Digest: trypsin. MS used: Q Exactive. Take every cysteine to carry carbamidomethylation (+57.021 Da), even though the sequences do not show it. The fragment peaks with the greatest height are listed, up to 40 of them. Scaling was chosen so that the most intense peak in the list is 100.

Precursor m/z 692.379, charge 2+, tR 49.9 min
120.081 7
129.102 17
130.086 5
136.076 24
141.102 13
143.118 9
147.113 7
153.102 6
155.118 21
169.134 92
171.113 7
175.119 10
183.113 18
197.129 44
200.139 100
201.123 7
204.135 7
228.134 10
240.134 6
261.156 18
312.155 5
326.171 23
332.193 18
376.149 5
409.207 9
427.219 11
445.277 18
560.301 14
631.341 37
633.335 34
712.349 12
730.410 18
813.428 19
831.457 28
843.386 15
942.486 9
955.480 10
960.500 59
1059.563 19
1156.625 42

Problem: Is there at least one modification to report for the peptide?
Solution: No, none.

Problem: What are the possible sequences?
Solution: NIPVETVADLAGGK
Confidence in the match: almost certain

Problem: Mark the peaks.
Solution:
129.10 → y1-H2O+
130.09 → y1-NH3+
143.12 → VA-CO internal
147.11 → y1+
169.13 → PV-CO internal
171.11 → VA internal
183.11 → TV-H2O internal
197.13 → PV internal
200.14 → a2+
201.12 → TV internal
204.14 → y2+
228.13 → b2+
261.16 → y3+
326.17 → PVE internal
332.19 → y4+
427.22 → PVET internal
445.28 → y5+
560.30 → y6+
631.34 → y7+
730.41 → y8+
831.46 → y9+
942.49 → y10-H2O+
960.50 → y10+
1059.56 → y11+
1156.63 → y12+

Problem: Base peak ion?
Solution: For m/z 200.139, the assignment is a2+: the first 2 residues (NI), charge 1+, minus CO.

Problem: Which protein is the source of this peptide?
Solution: Signal peptide peptidase SppA (sppA, S5ZZ90, Treponema pedis), residues 498 to 511.

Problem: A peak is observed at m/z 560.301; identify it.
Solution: That's y6+ at m/z 560.301, in other words the last 6 residues (DLAGGK), charge 1+.